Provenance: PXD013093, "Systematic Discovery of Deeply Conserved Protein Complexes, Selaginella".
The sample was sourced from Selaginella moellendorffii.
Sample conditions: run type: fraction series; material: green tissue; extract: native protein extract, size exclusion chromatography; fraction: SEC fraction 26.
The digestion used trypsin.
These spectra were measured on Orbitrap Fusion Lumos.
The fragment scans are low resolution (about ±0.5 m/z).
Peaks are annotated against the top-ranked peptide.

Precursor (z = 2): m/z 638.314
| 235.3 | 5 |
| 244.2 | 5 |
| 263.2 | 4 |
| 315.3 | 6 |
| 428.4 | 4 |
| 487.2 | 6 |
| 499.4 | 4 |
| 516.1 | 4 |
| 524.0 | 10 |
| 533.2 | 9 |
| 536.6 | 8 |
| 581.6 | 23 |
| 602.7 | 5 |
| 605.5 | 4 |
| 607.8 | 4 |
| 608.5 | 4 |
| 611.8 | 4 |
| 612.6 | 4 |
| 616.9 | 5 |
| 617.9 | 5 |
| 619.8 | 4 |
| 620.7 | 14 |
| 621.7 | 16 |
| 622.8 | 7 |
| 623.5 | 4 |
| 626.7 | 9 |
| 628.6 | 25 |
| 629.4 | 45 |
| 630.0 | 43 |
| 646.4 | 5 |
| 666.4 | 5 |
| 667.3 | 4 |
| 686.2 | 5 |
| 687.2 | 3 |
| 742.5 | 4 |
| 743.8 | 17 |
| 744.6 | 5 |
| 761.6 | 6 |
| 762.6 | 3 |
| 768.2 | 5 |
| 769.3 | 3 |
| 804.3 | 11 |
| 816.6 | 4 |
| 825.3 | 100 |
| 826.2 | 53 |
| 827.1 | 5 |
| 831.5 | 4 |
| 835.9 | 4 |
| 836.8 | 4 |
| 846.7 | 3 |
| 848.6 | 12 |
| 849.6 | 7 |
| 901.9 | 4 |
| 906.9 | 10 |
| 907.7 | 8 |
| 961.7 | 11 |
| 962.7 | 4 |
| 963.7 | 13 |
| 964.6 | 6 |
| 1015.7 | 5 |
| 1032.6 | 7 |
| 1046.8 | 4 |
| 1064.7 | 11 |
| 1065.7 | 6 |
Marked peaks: 244.2 [y2] | 315.3 [y3] | 499.4 [y5] | 761.6 [y7] | 848.6 [y8] | 963.7 [y9] | 1064.7 [y10] | 533.2 [y10++] | 581.6 [y11++] | 961.7 [b9] | 1032.6 [b10] | 628.6 [y6-H2O] | 524.0 [y10-H2O++] | 831.5 [b8-NH3] | 629.4 [precursor-H2O++] | 762.6 [y7 isotope] | 849.6 [y8 isotope] | 962.7 [b9 isotope] | 964.6 [y9 isotope] | 1065.7 [y10 isotope]
First choice: NPTDSDFALAPK
ID confidence: very high
Alternatives: none
Modifications: none | Formula: C56H86N14O20 | Backbone bonds with an ion: 8 of 11 | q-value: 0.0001 | Precursor neutral mass: 1274.613 Da | Residues whose order the peaks leave open: D6-F7, A8-L9, P11-K12